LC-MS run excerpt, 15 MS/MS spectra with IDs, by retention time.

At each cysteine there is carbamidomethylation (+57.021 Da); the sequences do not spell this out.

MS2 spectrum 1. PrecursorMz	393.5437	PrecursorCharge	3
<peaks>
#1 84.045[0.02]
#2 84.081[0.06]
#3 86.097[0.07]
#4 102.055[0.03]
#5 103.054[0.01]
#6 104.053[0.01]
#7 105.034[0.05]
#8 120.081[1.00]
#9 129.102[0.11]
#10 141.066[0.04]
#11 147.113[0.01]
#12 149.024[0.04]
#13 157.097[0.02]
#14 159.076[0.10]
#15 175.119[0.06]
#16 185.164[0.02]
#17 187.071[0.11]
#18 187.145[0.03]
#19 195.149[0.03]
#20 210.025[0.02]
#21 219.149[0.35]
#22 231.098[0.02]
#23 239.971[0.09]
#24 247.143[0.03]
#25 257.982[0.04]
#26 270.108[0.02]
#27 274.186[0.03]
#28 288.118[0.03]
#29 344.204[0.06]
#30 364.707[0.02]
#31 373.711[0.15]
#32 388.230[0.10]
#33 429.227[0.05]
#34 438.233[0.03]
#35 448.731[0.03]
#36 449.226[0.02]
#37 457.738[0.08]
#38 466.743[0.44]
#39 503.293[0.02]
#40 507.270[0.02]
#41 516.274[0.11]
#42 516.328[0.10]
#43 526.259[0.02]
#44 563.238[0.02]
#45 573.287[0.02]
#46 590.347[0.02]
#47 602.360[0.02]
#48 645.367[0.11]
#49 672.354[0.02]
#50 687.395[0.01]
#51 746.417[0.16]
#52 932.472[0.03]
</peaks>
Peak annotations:
imm. E-H2O 84.045
imm. K-NH3 84.081
imm. E 102.055
imm. F 120.081
int(VG-CO) 129.102
int(VG) 157.097
int(GE-CO) 159.076
y1 175.119
int(GE) 187.071
a2 219.149
int(ET) 231.098
b2 247.143
int(GET-H2O) 270.108
y2 274.186
int(GET) 288.118
y6-H2O++ 364.707
y6++ 373.711
y3 388.230
y7-H2O++ 429.227
y7++ 438.233
y8-H2O++ 457.738
y8++ 466.743
y9-H2O++ 507.270
y9++ 516.274
y4 516.328
y5 645.367
y6 746.417
y8 932.472
Putative IDs: {"FVGETEKNVR": "secure, 99%"}
Bonds covered: 9 of 9; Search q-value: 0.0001

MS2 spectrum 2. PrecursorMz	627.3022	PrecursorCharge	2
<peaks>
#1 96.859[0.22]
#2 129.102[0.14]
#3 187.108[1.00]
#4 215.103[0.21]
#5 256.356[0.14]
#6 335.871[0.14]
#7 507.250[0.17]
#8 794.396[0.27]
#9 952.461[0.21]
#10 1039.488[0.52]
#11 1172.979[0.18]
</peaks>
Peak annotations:
a2 187.108
b2 215.103
y5 507.250
y8 794.396
y10 952.461
y11 1039.488
Putative IDs: {"DVSGTSTVSSTGR": "probable, 90%"}
Bonds covered: 4 of 12; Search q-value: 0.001

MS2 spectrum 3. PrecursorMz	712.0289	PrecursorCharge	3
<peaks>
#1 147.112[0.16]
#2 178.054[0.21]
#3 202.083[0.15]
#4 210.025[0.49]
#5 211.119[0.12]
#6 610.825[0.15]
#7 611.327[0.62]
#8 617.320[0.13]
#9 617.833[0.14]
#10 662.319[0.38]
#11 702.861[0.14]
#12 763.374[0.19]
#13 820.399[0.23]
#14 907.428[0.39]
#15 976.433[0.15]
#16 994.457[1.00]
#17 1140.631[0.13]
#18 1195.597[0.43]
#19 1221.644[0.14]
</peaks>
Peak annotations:
int(NS) 202.083
y13++ 610.825
y7 662.319
y15++ 702.861
y8 763.374
y9 820.399
y10 907.428
y11 994.457
b11 1140.631
Putative IDs: {"ESKKEGAPSLISSGTGNSSAAR": "probable, 90%"}
Bonds covered: 7 of 21; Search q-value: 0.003

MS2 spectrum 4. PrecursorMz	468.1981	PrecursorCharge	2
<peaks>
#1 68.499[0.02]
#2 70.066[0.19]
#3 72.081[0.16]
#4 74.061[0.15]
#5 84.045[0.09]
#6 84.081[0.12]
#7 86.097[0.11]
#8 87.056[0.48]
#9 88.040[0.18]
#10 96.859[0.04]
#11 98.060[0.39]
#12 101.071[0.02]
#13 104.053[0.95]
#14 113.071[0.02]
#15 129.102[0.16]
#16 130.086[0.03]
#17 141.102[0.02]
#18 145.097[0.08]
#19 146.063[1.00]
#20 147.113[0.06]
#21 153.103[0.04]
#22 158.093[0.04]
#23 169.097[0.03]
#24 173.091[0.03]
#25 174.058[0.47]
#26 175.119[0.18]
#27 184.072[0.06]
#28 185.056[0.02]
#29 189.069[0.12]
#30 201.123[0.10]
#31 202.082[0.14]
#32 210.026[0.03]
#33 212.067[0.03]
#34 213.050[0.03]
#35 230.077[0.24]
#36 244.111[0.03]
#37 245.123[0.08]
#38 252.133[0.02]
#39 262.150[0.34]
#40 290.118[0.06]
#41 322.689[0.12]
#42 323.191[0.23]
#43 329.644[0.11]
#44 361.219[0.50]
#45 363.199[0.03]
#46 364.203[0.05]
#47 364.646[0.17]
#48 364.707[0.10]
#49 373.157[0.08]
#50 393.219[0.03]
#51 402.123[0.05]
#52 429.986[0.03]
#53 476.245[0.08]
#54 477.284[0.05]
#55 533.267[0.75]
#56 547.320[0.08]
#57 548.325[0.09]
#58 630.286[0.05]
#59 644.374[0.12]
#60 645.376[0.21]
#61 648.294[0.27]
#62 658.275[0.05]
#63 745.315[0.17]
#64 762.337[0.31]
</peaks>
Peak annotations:
imm. V 72.081
imm. N 87.056
imm. D 88.040
imm. M 104.053
a1 146.063
y1-NH3 158.093
b1 174.058
y1 175.119
int(ND-CO) 202.082
int(ND) 230.077
y2-NH3 245.123
y2 262.150
y3 361.219
y7-NH3++ 373.157
int(NDGD) 402.123
y4 476.245
y5 533.267
y6-H2O 630.286
y6 648.294
y7-NH3 745.315
y7 762.337
Putative IDs: {"[Acetyl]-MNDGDVSR": "secure, 99%"}
Bonds covered: 7 of 7; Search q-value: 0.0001
Further peaks fit a co-eluting peptide: MGTPALTSR [z=2] - b2 189.069, b3 290.118, y3 363.199, y5 547.320, y6 644.374

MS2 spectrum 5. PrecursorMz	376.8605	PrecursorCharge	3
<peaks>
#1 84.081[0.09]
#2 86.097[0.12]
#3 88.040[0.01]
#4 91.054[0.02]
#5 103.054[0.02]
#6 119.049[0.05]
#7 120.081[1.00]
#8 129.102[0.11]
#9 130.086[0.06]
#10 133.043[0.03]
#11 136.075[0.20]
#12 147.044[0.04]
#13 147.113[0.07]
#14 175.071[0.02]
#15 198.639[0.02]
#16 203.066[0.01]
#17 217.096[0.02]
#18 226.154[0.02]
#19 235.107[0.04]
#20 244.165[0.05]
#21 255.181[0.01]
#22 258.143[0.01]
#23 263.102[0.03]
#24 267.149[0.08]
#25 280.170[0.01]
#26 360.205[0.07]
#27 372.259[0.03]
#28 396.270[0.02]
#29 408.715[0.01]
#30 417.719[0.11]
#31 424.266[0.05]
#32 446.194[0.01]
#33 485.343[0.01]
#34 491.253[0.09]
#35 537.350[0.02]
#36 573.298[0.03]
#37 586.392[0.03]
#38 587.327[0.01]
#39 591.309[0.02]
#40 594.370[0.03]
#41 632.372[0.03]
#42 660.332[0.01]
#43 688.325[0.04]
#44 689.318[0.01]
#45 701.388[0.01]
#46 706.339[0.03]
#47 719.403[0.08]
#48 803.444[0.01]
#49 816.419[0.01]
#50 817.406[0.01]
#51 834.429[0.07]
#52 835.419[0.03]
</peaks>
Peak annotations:
imm. K-NH3 84.081
imm. L/I 86.097
imm. D 88.040
imm. F 120.081
y1-H2O 129.102
y1-NH3 130.086
y1 147.113
int(SS) 175.071
int(DS) 203.066
int(FD-CO) 235.107
y2-H2O 258.143
int(FD) 263.102
a2 267.149
y6++ 360.205
y7-H2O++ 408.715
y7++ 417.719
y8++ 491.253
y5 632.372
y6-H2O 701.388
y6 719.403
y7-H2O 816.419
y7-NH3 817.406
y7 834.429
Putative IDs: {"FFDSSRLEK": "secure, 99%"}
Bonds covered: 5 of 8; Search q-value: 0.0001

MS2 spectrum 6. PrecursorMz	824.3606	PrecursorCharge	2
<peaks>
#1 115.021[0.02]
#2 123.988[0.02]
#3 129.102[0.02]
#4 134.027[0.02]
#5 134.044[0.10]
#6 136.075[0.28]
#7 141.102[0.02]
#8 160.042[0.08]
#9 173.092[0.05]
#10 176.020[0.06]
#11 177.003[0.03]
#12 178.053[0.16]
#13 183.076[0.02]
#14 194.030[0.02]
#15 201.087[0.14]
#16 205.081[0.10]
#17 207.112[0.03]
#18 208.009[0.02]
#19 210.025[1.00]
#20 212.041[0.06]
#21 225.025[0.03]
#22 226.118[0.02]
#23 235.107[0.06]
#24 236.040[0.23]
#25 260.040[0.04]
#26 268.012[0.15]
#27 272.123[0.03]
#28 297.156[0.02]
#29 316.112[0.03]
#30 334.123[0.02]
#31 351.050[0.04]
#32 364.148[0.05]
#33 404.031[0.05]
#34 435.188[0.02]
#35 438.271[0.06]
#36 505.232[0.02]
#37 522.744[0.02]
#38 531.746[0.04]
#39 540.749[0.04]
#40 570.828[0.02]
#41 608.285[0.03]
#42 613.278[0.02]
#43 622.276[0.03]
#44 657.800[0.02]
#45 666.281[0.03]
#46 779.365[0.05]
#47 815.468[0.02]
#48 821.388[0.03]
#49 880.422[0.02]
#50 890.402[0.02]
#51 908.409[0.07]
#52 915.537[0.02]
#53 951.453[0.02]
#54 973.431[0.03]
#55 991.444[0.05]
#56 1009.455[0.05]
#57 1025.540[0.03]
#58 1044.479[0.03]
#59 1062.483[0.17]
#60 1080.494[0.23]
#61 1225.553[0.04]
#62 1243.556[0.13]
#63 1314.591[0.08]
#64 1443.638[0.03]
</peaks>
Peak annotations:
y1 134.044
imm. Y 136.075
a2 173.092
b2-H2O 183.076
b2 201.087
y2 205.081
int(AY-CO) 207.112
int(AY) 235.107
int(AEA) 272.123
y3-H2O 316.112
y3 334.123
int(YAE) 364.148
int(AYAE) 435.188
b9++ 505.232
b10-H2O++ 531.746
b10++ 540.749
b11-H2O++ 613.278
b11++ 622.276
b12++ 657.800
b6 666.281
b7 779.365
b8-H2O 890.402
b8 908.409
b9-H2O 991.444
b9 1009.455
b10-H2O 1062.483
b10 1080.494
b11-H2O 1225.553
b11 1243.556
b12 1314.591
b13 1443.638
Putative IDs: {"EAEQAHLETAYAEAD": "secure, 99%"}
Bonds covered: 10 of 14; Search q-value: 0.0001

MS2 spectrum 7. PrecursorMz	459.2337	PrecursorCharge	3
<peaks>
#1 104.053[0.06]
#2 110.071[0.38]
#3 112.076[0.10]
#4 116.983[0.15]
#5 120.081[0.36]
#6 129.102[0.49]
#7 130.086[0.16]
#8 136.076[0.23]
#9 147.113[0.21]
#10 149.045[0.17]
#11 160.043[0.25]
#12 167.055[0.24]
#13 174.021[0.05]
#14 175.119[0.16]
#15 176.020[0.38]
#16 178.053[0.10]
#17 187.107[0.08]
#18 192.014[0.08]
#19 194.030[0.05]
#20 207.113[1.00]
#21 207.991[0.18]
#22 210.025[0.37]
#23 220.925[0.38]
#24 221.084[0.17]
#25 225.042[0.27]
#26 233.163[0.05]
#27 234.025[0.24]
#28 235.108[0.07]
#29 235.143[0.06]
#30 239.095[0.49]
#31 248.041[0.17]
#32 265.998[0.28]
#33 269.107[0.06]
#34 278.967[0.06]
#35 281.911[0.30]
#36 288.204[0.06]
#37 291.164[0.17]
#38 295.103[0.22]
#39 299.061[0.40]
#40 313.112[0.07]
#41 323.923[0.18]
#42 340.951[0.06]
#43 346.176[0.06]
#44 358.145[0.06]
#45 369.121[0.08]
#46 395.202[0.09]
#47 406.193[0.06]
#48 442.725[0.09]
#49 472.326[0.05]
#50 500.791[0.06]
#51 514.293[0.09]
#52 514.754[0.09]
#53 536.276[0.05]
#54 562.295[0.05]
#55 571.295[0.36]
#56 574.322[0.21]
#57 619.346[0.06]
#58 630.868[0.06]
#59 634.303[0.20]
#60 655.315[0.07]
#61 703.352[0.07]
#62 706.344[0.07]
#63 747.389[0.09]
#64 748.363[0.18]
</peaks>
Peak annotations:
imm. H 110.071
imm. F 120.081
y1-H2O 129.102
y1-NH3 130.086
y1 147.113
a2 207.113
b2 235.108
y3 291.164
int(LGSH) 395.202
y4 406.193
y8++ 442.725
y10++ 514.754
y11-H2O++ 562.295
y11++ 571.295
y6 634.303
y7 747.389
Putative IDs: {"SFLGSHIVEDGSK": "secure, 99%"}
Bonds covered: 8 of 12; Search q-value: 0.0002

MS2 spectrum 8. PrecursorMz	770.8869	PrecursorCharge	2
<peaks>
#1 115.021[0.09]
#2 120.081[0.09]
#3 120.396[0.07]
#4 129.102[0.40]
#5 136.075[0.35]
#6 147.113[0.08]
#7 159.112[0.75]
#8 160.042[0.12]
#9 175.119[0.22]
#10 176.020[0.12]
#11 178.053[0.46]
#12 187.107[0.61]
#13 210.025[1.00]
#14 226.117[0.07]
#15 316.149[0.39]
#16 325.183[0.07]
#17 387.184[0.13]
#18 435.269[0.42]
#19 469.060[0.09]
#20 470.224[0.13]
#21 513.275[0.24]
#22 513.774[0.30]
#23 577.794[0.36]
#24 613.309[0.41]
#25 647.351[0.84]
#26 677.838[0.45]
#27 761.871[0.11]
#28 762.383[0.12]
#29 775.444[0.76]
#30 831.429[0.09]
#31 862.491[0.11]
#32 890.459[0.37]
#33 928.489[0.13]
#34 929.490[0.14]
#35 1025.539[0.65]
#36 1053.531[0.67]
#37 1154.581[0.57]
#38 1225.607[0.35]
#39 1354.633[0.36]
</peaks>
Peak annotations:
imm. F 120.081
imm. Y 136.075
a2 159.112
y1 175.119
b2 187.107
b3 316.149
b4 387.184
y3 435.269
b5-H2O 470.224
y9++ 577.794
y10++ 613.309
y5 647.351
y11++ 677.838
precursor-H2O++ 761.871
precursor-NH3++ 762.383
y6 775.444
y7 890.459
y8 1053.531
y9 1154.581
y10 1225.607
Putative IDs: {"SVEATYDKPDIFR": "secure, 99%"}
Bonds covered: 9 of 12; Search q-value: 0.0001

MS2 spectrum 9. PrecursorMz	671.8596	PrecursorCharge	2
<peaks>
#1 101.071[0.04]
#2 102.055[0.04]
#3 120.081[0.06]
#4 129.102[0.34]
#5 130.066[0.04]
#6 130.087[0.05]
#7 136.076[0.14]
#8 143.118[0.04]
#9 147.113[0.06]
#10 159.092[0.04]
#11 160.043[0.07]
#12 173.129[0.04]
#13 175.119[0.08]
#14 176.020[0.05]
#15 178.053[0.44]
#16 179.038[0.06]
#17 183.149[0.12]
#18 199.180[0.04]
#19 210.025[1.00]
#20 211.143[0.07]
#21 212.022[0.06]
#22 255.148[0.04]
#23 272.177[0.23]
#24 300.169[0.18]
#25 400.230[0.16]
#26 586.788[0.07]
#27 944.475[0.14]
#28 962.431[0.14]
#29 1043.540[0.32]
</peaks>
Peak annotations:
imm. Q 101.071
imm. E 102.055
imm. W 159.092
y1 175.119
a2 272.177
b2 300.169
y3 400.230
y8 944.475
y9 1043.540
Putative IDs: {"WLVESQTVPQR": "probable, 90%"}
Bonds covered: 4 of 10; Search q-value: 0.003

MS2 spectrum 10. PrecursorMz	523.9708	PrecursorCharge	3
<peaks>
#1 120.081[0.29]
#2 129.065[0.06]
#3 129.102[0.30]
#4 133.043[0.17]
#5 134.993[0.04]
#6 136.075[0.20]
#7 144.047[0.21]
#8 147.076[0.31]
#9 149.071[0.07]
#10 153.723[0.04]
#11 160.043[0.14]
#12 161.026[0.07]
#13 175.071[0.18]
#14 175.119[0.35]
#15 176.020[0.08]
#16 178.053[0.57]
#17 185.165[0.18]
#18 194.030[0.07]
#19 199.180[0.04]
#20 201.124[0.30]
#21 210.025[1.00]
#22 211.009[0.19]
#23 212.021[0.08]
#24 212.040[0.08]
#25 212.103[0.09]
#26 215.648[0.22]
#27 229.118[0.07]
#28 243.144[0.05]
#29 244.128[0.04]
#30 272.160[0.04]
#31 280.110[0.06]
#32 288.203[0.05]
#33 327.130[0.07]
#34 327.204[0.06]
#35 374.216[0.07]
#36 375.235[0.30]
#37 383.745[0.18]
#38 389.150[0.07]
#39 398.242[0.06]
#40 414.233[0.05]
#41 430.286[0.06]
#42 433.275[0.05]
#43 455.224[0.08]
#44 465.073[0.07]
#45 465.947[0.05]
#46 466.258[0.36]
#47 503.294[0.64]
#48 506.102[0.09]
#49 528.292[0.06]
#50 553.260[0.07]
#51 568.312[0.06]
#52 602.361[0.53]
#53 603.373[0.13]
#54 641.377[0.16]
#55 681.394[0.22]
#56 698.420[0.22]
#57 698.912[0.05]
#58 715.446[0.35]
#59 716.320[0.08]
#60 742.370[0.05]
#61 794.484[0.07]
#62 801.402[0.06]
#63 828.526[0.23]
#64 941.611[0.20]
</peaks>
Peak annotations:
a2 147.076
b2 175.071
y1 175.119
y4-H2O++ 243.144
a3 244.128
y2 288.203
int(PND) 327.130
y3 375.235
int(PNDK) 455.224
y12+++ 465.947
y4 503.294
int(PNDKL) 568.312
y5 602.361
y11-NH3++ 641.377
int(PNDKLL) 681.394
y12++ 698.420
y6 715.446
b7 742.370
y7 828.526
y8 941.611
Putative IDs: {"SSPNDKLLLVQSLR": "secure, 99%"}
Bonds covered: 9 of 13; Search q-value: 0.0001

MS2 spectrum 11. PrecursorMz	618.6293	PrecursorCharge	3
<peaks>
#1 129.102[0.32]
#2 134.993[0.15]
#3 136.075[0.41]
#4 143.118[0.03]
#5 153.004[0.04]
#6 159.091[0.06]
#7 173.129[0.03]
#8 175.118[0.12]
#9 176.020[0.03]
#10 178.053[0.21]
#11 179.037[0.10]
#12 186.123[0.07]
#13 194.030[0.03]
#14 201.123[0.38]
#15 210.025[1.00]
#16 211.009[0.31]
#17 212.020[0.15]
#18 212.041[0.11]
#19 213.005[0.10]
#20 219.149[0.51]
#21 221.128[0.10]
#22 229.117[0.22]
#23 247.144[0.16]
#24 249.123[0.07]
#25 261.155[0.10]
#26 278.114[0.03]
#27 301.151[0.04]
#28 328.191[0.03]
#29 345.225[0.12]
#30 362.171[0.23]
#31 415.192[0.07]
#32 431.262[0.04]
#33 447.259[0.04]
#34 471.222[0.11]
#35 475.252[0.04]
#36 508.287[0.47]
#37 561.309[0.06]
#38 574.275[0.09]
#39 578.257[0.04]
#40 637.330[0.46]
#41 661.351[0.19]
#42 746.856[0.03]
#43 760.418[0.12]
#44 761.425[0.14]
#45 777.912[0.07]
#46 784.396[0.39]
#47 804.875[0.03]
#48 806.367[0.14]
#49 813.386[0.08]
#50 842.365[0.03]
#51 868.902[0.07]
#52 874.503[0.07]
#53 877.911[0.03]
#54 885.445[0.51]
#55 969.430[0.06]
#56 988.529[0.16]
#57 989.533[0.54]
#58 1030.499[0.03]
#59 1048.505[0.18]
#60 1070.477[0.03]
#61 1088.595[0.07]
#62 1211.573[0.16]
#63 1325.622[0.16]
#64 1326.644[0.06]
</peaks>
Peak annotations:
imm. Y 136.075
y1 175.118
int(GK) 186.123
a2 201.123
int(TF-CO) 221.128
b2 229.117
int(TF) 249.123
int(NY) 278.114
int(DGK) 301.151
y3 345.225
int(DGKN) 415.192
y4 508.287
y5 637.330
y12-H2O++ 746.856
y6 784.396
y13-NH3++ 804.875
b7 806.367
y13++ 813.386
y14-H2O++ 868.902
y14++ 877.911
y7 885.445
b8 969.430
y8-H2O 1030.499
y8 1048.505
b9 1070.477
y9 1211.573
y10 1325.622
Putative IDs: {"VEDGKNYYTFEYGLR": "secure, 99%"}
Bonds covered: 11 of 14; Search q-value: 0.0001

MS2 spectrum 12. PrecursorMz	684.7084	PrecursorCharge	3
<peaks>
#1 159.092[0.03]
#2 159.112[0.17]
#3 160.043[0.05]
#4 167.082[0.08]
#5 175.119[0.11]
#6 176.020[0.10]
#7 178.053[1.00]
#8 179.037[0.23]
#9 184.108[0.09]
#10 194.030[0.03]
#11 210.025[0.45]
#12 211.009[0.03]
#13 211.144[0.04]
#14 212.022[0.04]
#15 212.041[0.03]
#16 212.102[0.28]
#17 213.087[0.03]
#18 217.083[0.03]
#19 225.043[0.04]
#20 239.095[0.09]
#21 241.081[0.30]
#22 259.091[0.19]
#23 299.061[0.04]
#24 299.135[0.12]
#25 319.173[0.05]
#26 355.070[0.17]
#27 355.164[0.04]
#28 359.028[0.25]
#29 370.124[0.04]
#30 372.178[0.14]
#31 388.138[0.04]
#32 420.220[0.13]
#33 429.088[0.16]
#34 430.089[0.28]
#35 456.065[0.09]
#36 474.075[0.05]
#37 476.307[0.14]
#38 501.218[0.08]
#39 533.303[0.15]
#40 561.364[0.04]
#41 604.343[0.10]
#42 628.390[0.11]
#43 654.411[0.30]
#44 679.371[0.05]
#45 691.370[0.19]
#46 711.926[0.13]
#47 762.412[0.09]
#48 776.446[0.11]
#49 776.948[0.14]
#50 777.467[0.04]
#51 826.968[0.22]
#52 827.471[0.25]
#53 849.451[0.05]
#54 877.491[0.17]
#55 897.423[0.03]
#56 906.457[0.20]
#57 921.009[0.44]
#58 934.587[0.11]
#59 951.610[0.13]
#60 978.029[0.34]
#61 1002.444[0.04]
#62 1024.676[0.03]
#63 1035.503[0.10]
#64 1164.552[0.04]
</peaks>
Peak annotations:
y1 175.119
a2 184.108
b2 212.102
b3 299.135
y8++ 476.307
y10++ 561.364
y5 628.390
y12++ 654.411
y13++ 711.926
y14++ 776.446
y14++ M+1 776.948
y15++ 826.968
y15++ M+1 827.471
y16++ 877.491
y17++ 921.009
y8-NH3 934.587
y8 951.610
y18++ 978.029
b10 1002.444
Putative IDs: {"PNSTTEDSVAVPLLPSLRR": "secure, 99%"}
Bonds covered: 12 of 18; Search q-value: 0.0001

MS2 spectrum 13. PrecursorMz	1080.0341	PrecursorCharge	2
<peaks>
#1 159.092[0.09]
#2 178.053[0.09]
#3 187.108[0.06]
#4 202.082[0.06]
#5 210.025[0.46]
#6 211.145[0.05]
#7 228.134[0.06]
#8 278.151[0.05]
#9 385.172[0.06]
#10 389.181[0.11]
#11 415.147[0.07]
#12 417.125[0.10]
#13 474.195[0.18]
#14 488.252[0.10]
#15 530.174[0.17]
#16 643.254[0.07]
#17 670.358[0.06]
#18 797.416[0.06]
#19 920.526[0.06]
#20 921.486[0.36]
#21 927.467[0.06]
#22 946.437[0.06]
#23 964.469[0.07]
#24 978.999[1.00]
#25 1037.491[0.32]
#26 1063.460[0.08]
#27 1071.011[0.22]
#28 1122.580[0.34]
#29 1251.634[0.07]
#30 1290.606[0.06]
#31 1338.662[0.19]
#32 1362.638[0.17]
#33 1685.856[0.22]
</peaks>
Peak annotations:
int(PI) 211.145
b4 474.195
b7 797.416
y16++ 921.486
b17++ 964.469
y17++ 978.999
y9 1037.491
precursor-H2O++ 1071.011
b10 1122.580
b11 1251.634
y12 1362.638
y15 1685.856
Putative IDs: {"SDDRPIIPLDEFGFTHSGR": "probable, 90%"}
Bonds covered: 7 of 18; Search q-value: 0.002

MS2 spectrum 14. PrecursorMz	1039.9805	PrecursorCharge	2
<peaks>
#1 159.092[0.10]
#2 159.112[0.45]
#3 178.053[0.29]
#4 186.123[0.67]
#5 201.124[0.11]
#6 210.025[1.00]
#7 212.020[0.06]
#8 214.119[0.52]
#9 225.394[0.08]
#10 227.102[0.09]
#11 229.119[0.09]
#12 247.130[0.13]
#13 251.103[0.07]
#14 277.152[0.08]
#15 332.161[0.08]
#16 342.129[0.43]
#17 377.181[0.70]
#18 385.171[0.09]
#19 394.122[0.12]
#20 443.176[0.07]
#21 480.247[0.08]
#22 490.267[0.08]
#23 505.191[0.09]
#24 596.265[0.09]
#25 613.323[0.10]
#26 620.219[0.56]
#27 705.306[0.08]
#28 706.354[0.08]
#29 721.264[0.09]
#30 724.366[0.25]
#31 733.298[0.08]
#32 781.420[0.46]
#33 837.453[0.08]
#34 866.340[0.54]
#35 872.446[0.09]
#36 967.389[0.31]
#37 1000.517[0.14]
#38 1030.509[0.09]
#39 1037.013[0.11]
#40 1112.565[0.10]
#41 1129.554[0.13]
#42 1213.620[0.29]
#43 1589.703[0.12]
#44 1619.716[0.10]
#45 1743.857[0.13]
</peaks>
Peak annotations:
a2 186.123
b2 214.119
int(PE) 227.102
y2-H2O 229.119
y2 247.130
int(YL) 277.152
int(PYA) 332.161
int(PED) 342.129
b3 377.181
int(DYD) 394.122
int(TPED) 443.176
b4 490.267
int(PEDY) 505.191
int(PEDYD) 620.219
int(PEDYDL) 733.298
b6 781.420
y7 866.340
y8 967.389
b9 1112.565
b10 1213.620
y13 1589.703
Putative IDs: {"NVYLKYPYATPEDYDLD": "probable, 90%"}
Bonds covered: 7 of 16; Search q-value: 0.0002

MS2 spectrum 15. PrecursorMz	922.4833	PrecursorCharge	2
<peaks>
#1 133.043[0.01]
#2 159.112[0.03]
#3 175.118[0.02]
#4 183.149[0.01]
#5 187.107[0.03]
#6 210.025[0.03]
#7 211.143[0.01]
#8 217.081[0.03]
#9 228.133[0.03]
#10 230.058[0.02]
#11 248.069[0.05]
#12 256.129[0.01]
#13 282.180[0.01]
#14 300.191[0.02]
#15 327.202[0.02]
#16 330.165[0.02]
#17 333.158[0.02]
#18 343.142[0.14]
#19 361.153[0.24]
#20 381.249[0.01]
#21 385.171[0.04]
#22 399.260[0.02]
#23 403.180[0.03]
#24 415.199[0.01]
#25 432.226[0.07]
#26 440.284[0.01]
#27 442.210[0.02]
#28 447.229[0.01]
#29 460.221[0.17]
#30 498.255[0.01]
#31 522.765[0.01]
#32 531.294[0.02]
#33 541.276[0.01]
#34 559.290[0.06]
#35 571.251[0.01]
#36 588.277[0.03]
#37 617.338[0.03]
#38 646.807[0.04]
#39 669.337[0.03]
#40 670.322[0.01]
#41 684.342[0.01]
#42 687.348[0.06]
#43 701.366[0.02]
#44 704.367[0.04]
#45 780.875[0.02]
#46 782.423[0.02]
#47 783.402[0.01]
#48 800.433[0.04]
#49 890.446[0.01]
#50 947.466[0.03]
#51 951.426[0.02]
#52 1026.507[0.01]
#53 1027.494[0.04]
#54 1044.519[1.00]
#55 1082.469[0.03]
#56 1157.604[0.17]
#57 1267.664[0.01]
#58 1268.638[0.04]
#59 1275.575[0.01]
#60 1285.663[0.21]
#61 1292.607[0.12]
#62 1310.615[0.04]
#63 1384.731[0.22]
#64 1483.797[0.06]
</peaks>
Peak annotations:
a1 133.043
y1 175.118
int(IP-CO) 183.149
int(IP) 211.143
int(VQ) 228.133
b2-H2O 230.058
b2 248.069
int(SLV-H2O) 282.180
int(SLV) 300.191
int(VVQ) 327.202
a3 333.158
b3-H2O 343.142
b3 361.153
int(SLVV) 399.260
a4 432.226
int(LVVQ) 440.284
b4-H2O 442.210
y4 447.229
b4 460.221
y10++ 522.765
a5 531.294
b5-H2O 541.276
b5 559.290
y6 617.338
b6-H2O 669.337
b6-NH3 670.322
b6 687.348
y7 704.367
b7-H2O 782.423
b7-NH3 783.402
b7 800.433
y8 890.446
y9 947.466
y10-H2O 1026.507
y10-NH3 1027.494
y10 1044.519
y11 1157.604
y12-NH3 1268.638
y12 1285.663
y13 1384.731
y14 1483.797
Putative IDs: {"CSLVVQIPGWSGLSNAR": "probable, 90%"}
Bonds covered: 12 of 16; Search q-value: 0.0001

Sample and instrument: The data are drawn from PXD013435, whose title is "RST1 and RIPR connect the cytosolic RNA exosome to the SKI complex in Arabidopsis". Sample: Arabidopsis thaliana. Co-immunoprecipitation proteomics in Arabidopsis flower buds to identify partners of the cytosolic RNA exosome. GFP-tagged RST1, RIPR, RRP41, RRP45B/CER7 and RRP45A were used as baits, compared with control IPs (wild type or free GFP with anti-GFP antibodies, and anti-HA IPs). Conditions of this sample: strain: Col-0; material: flower buds. Cleavage enzyme: trypsin. MS used: Q Exactive.